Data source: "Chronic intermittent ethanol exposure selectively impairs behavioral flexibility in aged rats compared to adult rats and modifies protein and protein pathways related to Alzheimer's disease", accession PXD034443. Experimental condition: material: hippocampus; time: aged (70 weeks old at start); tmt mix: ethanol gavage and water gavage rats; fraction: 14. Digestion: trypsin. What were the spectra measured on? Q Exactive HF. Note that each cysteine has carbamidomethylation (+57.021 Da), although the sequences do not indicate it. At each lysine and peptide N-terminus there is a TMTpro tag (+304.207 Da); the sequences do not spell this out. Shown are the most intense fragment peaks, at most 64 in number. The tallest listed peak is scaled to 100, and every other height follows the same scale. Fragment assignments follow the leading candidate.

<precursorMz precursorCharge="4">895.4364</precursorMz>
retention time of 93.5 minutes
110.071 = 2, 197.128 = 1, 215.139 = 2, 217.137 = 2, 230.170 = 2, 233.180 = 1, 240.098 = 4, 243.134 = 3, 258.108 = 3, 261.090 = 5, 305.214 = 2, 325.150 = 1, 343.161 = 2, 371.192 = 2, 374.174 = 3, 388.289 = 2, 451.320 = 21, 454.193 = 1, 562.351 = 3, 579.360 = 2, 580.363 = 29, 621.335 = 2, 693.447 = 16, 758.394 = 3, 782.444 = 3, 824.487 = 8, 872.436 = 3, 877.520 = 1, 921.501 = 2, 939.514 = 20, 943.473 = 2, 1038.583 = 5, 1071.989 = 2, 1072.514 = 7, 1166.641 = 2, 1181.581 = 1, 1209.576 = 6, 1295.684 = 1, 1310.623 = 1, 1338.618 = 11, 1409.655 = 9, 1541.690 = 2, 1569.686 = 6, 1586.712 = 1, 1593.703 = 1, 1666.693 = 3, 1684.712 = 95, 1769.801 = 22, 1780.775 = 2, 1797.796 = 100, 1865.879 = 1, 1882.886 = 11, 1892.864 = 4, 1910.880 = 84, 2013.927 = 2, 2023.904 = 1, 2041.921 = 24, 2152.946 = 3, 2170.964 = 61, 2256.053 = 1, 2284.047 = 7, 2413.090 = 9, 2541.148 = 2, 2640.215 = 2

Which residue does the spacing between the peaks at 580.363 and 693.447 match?
Here the gap is 113.084, a match for leucine or isoleucine (L/I) with its residue mass of 113.084.

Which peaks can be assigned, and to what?
y1 +K at 451.320 | y2 +E at 580.363 | y3 +L at 693.447 | y4 +M at 824.487 | y5 +D at 939.514 | y6 +V at 1038.583 | y7 +Q at 1166.641 | y8 +E at 1295.684 | b3 +NMA at 621.335 | b4 +H at 758.394 | b5 +N at 872.436 | b6 +A at 943.473 | b7 +E at 1072.514 | b8 +H at 1209.576 | b9 +E at 1338.618 | b10 +A at 1409.655 | b11 +C at 1569.686 | b12 +D at 1684.712 | b13 +L at 1797.796 | b14 +L at 1910.880 | b15 +M at 2041.921 | b16 +E at 2170.964 | b17 +I at 2284.047 | b18 +E at 2413.090 | b19 +Q at 2541.148 | b20 +V at 2640.215 | y2-H2O at 562.351 | y5-H2O at 921.501 | b12-H2O at 1666.693 | b13-NH3 at 1780.775 | b14-H2O at 1892.864 | b15-H2O at 2023.904 | b16-H2O at 2152.946 | a8 at 1181.581 | a9 at 1310.623 | a11 at 1541.690 | a13 at 1769.801 | a14 at 1882.886 | a15 at 2013.927 | a17 at 2256.053 | internal-EI-CO at 215.139 | internal-EQ-H2O at 240.098 | internal-EI at 243.134 | internal-EQ at 258.108 | internal-ME at 261.090 | internal-QVD at 343.161 | internal-IEQ at 371.192 | internal-LME at 374.174 | imm(H) at 110.071 | intact tag at 305.214

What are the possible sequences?
NMAHNAEHEACDLLMEIEQVDMLEK [confident, 99%]

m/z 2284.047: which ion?
The ion b17 accounts for m/z 2284.047: the first 17 residues (NMAHNAEHEACDLLMEI), charge 1+.

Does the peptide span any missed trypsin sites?
The peptide contains none.

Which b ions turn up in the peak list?
b3, b4, b5, b6, b7, b8, b9, b10, b11, b12, b13, b14, b15, b16, b17, b18, b19 and b20.

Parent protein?
26S proteasome non-ATPase regulatory subunit 2 (Psmd2, Q4FZT9), residues 195 to 219.